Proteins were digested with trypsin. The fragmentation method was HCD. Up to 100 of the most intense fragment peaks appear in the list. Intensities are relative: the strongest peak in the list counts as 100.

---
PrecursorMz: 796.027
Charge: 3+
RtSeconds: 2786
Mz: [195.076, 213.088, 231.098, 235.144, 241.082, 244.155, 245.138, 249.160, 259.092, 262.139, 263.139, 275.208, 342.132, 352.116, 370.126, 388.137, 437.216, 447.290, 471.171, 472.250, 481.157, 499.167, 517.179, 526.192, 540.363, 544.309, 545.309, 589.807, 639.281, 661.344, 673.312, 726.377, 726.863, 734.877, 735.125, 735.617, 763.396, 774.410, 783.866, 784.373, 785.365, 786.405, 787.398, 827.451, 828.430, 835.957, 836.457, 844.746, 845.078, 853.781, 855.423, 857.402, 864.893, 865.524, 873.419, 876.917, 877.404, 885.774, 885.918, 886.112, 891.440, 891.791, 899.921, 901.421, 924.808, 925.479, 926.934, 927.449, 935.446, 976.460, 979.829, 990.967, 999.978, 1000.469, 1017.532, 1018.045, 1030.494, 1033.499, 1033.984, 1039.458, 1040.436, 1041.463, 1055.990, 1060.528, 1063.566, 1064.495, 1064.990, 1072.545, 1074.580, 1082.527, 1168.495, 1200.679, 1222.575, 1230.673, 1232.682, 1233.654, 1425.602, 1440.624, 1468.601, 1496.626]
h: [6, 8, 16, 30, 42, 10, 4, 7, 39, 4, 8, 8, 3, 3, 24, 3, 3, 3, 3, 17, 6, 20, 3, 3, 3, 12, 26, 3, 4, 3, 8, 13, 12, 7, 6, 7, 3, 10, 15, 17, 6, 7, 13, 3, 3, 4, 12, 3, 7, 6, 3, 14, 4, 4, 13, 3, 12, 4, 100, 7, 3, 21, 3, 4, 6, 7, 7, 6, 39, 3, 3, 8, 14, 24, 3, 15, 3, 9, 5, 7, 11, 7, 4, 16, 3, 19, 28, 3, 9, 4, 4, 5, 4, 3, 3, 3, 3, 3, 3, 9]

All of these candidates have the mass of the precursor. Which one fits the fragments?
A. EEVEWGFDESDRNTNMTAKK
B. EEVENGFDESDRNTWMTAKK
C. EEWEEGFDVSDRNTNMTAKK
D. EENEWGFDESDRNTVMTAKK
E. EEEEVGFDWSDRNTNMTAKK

Option E.

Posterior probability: 0.99
Labelled peaks: 231.098 a2 | 241.082 b2-H2O | 259.092 b2 | 275.208 y2 | 370.126 b3-H2O | 388.137 b3 | 447.290 y4 | 499.167 b4-H2O | 517.179 b4 | 589.807 y10²⁺ | 783.866 y13²⁺ | 784.373 y13²⁺ M+1 | 857.402 y14²⁺ | 876.917 y15-H2O²⁺ | 877.404 y15-NH3²⁺ | 885.918 y15²⁺ | 926.934 y16-NH3²⁺ | 935.446 y16²⁺ | 990.967 y17-H2O²⁺ | 999.978 y17²⁺ | 1055.990 y18-NH3²⁺ | 1063.566 y9 | 1064.495 y18²⁺ | 1064.990 y18²⁺ M+1